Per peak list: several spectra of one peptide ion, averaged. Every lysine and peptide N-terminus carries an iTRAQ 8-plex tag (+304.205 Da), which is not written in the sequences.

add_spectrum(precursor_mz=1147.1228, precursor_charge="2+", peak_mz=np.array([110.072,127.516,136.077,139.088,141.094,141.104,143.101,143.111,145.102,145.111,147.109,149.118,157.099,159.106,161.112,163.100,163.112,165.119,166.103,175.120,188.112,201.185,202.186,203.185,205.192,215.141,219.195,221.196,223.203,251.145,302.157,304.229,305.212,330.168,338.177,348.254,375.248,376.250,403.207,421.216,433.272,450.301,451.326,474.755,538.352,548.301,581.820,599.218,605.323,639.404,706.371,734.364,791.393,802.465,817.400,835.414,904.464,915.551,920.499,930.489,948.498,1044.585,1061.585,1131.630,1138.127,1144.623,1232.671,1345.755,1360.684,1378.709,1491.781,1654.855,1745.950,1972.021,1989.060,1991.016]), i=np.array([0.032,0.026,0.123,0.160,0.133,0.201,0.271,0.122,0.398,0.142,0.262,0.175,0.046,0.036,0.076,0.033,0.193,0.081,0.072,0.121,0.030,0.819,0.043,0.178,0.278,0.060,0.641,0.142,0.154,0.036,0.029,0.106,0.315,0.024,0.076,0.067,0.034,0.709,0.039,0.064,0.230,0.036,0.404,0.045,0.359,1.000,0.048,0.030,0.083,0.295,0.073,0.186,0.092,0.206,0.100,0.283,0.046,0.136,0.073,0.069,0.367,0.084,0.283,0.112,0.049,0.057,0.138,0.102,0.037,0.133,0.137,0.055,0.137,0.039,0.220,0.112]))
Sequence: AGN(deam)GETILTSELYTSK
Est. probability: 99%
Lower-ranked matches: none
Modifications: deamidation on N3; Elemental formula: C86[13C]14H165N23[15N]2O35; Calculated monoisotopic mass: 2292.2310 Da; Matched intensity: 52%; Bond coverage: 15 of 15; Protein: UPF0339 protein YegP (yegP, P76402); Position in protein: 21-36; Taxon: Escherichia coli; Order not shown by the fragments: none
Assignments:
136.077,imm. Y
215.141,TI internal
305.212,cleaved tag
330.168,SEL internal
348.254,a1+
376.250,b1+
433.272,b2+
451.326,y1+
538.352,y2+
548.301,b3+
605.323,b4+
639.404,y3+
706.371,a5+
734.364,b5+
802.465,y4+
817.400,b6-H2O+
835.414,b6+
915.551,y5+
920.499,a7+
930.489,b7-H2O+
948.498,b7+
1044.585,y6+
1061.585,b8+
1131.630,y7+
1138.127,prec-H2O++
1144.623,b9-H2O+
1232.671,y8+
1345.755,y9+
1360.684,b11-H2O+
1378.709,b11+
1491.781,b12+
1654.855,b13+
1745.950,y13+

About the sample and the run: The sample under study is from Escherichia coli. The peptide ions were fragmented by HCD.